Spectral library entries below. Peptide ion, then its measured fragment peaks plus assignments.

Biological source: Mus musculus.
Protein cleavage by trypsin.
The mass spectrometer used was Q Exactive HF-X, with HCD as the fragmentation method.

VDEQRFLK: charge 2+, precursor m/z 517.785
72.081 [30.4] (immonium V)
84.045 [4.6] (immonium E-H2O)
84.081 [19.3] (immonium K-NH3)
86.097 [39.3] (immonium L/I)
87.056 [3.8]
88.040 [3.6] (immonium D)
101.071 [4.0] (immonium Q)
102.055 [7.8] (immonium E)
110.072 [3.4]
120.081 [7.4] (immonium F)
129.103 [44.0] (y1-H2O)
130.050 [3.5]
130.086 [17.1] (y1-NH3)
136.076 [33.5]
141.103 [4.0]
143.118 [3.3]
147.113 [33.1] (y1)
155.118 [11.4]
159.091 [3.3]
169.097 [4.2]
173.092 [3.6]
175.119 [3.7]
180.102 [3.3]
183.113 [17.3]
187.108 [8.5] (a2)
187.143 [4.2]
200.139 [100.0]
215.103 [7.8] (b2)
216.660 [16.5]
226.118 [3.0]
228.134 [12.9]
243.110 [3.9]
249.160 [9.1]
258.145 [3.0]
260.197 [4.6] (y2)
275.208 [3.9]
283.178 [4.4]
301.187 [29.7]
333.194 [3.0]
339.141 [13.0]
344.147 [3.2] (b3)
346.219 [3.7] (y5^2+)
372.146 [3.7]
374.194 [6.2]
377.094 [10.6]
403.664 [8.0]
410.738 [12.5] (y6^2+)
430.735 [5.6]
468.251 [15.2] (y7^2+)
485.261 [4.2]
499.292 [3.4]
506.138 [8.1]
509.310 [3.6]
533.220 [8.2]
580.218 [3.5]
628.301 [3.8] (b5)
674.359 [3.1]
677.277 [12.1]
691.422 [4.6] (y5)
775.372 [4.4] (b6)
806.313 [9.2]
820.470 [5.9] (y6)
888.456 [6.1] (b7)
935.496 [10.8] (y7)
Estimated probability: 0.99

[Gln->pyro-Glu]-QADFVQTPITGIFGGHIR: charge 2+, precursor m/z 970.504
136.076 [17.1]
147.113 [3.9]
159.092 [3.5]
175.119 [6.6] (y1)
183.149 [3.6]
200.139 [10.0] (VQ-CO internal)
212.103 [12.0] (QT-H2O internal)
213.086 [5.3]
215.139 [3.8] (IT internal)
217.134 [4.2]
226.118 [7.0]
228.134 [10.7] (VQ internal)
230.113 [8.8] (QT internal)
235.108 [3.4]
237.124 [4.6]
250.118 [5.1]
261.088 [3.8]
265.118 [6.7]
278.114 [6.5]
283.142 [4.9]
293.113 [3.6]
298.103 [5.7] (b3)
302.818 [5.4]
329.184 [6.1] (VQT internal)
360.153 [5.0]
417.176 [35.3] (a4)
445.171 [52.9] (b4)
482.283 [3.7] (y4)
498.235 [4.5]
516.246 [18.9] (a5)
539.309 [10.5] (y5)
544.240 [31.1] (b5)
554.764 [7.2]
584.334 [9.6] (y11^2+)
634.855 [3.7] (y12^2+)
682.361 [3.4]
686.376 [15.5] (y6)
687.370 [4.3]
707.366 [3.3]
756.330 [3.3]
773.348 [11.1] (b7)
799.448 [4.6]
856.478 [16.1] (y8)
880.452 [3.3]
940.480 [3.5]
941.477 [13.6]
957.527 [24.5] (y9)
961.501 [8.4] (precursor-H2O^2+)
962.479 [3.4]
977.487 [3.3]
986.500 [5.4]
1070.623 [4.9]
1108.561 [3.8]
1123.541 [3.9] (b11-H2O)
1167.664 [100.0] (y11)
1224.695 [5.2]
1268.712 [29.7] (y12)
1270.695 [4.7]
1272.642 [5.4]
1348.690 [6.1]
1378.743 [4.9]
1379.752 [6.4] (y13-NH3)
1380.726 [4.1]
1396.769 [20.6] (y13)
Estimated probability: 0.99

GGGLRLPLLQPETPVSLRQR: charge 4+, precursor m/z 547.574
169.134 [2.7]
175.119 [5.1] (y1)
183.150 [2.9]
187.108 [4.3] (VS internal)
199.108 [4.6] (TP internal)
199.181 [5.1] (LL-CO internal)
216.458 [3.1]
216.483 [6.9]
219.150 [2.6]
227.103 [6.4] (PE internal)
227.176 [2.7] (LL internal)
242.150 [4.2] (LQ internal)
244.094 [6.3]
251.151 [5.9]
293.113 [2.6]
302.835 [3.3]
326.202 [7.8] (b7^2+)
328.152 [3.8] (PET internal)
364.149 [2.7]
368.745 [9.4]
382.742 [3.6] (b8^2+)
394.893 [8.3] (y10^3+)
425.286 [3.6]
428.262 [9.5] (y7^2+)
430.282 [3.0] (b9-H2O^2+)
431.574 [5.0]
439.283 [5.0] (b9^2+)
441.257 [4.2] (b5)
456.774 [3.9]
467.747 [2.8]
468.249 [10.1] (LQPE internal)
469.267 [7.6]
469.775 [3.7] (y8-H2O^2+)
478.786 [20.8] (y8^2+)
517.317 [2.7]
538.315 [5.2]
542.316 [2.8]
543.309 [11.6] (y9^2+)
551.307 [2.7]
554.341 [5.1] (b6)
583.326 [5.9] (y10-NH3^2+)
590.296 [2.8]
591.834 [100.0] (y10^2+)
625.317 [4.7]
642.367 [3.6] (y5-NH3)
646.858 [3.1] (y11-H2O^2+)
647.348 [18.0] (y11-NH3^2+)
655.862 [6.7] (y11^2+)
694.875 [3.0]
712.410 [3.3] (y12^2+)
736.487 [9.4] (a8)
738.393 [5.0]
760.438 [2.8] (y13-NH3^2+)
764.479 [39.8] (b8)
807.396 [3.9]
838.481 [6.6]
843.539 [3.9]
849.562 [7.5] (a9)
877.562 [21.4] (b9)
935.478 [3.4]
937.530 [12.8]
977.616 [2.8]
1005.421 [2.6]
1005.611 [4.4]
Estimated probability: 0.99